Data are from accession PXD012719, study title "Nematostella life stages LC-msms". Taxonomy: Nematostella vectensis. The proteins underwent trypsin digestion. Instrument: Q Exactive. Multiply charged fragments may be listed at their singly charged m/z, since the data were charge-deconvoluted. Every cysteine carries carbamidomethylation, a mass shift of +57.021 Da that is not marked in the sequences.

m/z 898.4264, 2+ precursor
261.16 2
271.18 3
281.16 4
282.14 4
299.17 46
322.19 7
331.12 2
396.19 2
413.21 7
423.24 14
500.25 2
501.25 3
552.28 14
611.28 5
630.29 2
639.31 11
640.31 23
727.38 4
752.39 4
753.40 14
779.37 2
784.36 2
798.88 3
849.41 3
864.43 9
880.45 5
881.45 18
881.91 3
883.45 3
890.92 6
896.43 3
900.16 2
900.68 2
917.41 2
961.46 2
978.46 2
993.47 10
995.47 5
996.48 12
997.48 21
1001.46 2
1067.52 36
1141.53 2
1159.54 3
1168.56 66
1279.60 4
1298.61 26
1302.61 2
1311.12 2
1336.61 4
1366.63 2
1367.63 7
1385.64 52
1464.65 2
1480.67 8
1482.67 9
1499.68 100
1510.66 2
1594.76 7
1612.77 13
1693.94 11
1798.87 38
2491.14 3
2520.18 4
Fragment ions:
mz,ion
322.19,y_2
423.24,y_3
552.28,y_4
639.31,y_5
752.39,y_6
880.45,y_7
995.47,y_8
299.17,b_3
413.21,b_4
500.25,b_5
281.16,b_3-H2O
282.14,b_3-NH3
396.19,b_4-NH3
611.28,b_6-H2O
271.18,a_3
331.12,int(NSE)
Rank 1: NAINSETADQLSETFR
Certainty: almost certain
PTMs: none
Molecular formula: C74H118N22O30
Calculated monoisotopic mass: 1794.8384 Da
Precursor error: -0.1 ppm
Intensity explained: 20%
Backbone bonds with an ion: 10 of 15
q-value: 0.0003
Organism: Nematostella vectensis